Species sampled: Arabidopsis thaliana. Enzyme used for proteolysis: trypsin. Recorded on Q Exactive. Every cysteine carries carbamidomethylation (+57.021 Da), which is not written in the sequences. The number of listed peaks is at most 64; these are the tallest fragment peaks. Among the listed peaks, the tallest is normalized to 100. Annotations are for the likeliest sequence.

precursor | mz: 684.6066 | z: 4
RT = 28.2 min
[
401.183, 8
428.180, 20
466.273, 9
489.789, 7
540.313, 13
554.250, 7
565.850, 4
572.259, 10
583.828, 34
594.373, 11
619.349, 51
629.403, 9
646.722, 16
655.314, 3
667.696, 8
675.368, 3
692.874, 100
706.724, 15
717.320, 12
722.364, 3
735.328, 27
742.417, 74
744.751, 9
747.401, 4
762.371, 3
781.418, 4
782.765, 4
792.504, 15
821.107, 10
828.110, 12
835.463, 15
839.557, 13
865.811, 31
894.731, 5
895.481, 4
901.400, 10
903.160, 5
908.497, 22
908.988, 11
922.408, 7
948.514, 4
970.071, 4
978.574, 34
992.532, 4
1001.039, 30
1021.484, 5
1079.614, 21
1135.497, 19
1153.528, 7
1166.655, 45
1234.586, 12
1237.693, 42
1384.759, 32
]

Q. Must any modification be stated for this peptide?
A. No.

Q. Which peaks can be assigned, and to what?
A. 466.273 y3; 489.789 y8++; 540.313 y9++; 554.250 b6-H2O; 572.259 b6; 583.828 y10++; 594.373 y4; 619.349 y11++; 667.696 y18+++; 692.874 y12++; 717.320 b7-H2O; 735.328 b7; 742.417 y13++; 792.504 y6; 835.463 y15++; 901.400 b9-H2O; 908.988 y16++; 978.574 y8; 992.532 y18-NH3++; 1001.039 y18++; 1079.614 y9; 1135.497 b11-H2O; 1153.528 b11; 1166.655 y10; 1234.586 b12-H2O; 1237.693 y11; 1384.759 y12

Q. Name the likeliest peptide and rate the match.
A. TAGDLNYPSFSVVFASTGEVVKYKR
Certainty: near certain
Next best: none close

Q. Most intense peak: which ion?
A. m/z 692.874 is y12++: the last 12 residues (FASTGEVVKYKR), charge 2+.